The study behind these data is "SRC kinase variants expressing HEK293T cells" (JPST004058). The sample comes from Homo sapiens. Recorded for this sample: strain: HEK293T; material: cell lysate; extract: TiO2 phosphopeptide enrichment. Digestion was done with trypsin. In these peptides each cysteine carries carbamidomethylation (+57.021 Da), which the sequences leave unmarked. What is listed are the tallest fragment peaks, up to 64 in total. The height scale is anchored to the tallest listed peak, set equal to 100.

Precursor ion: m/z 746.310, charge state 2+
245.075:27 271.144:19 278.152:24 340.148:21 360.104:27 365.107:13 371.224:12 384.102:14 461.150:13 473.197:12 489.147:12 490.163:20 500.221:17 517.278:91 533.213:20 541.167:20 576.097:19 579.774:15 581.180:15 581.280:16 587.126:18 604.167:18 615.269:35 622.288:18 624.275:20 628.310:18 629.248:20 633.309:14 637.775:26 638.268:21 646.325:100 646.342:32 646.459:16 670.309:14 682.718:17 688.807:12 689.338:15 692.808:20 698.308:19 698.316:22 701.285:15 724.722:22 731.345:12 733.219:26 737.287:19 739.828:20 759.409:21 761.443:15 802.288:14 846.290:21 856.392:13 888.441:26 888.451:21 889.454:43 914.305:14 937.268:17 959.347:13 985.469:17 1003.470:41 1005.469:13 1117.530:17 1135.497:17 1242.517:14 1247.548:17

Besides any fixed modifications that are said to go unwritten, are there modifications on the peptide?
Modifications to report: none.

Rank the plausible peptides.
{"DEDEDEIEPAAMK": "99%"}

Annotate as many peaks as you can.
278.152: y2 | 517.278: y5 | 646.325: y6 | 759.409: y7 | 888.451: y8 | 1003.470: y9 | 1247.548: y11 | 624.275: y11 2+ | 688.807: y12 2+ | 245.075: b2 | 360.104: b3 | 489.147: b4 | 604.167: b5 | 733.219: b6 | 846.290: b7 | 628.310: y6-H2O | 985.469: y9-H2O | 615.269: y11-H2O 2+ | 461.150: a4

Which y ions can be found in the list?
y2, y5, y6, y7, y8, y9, y11 and y12.

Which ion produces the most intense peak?
Ion y6 is the peak at m/z 646.325: the last 6 residues (EPAAMK), charge 1+.

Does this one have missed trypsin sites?
The peptide contains none.

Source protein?
Nucleolin (NCL, P19338), residues 164 to 176.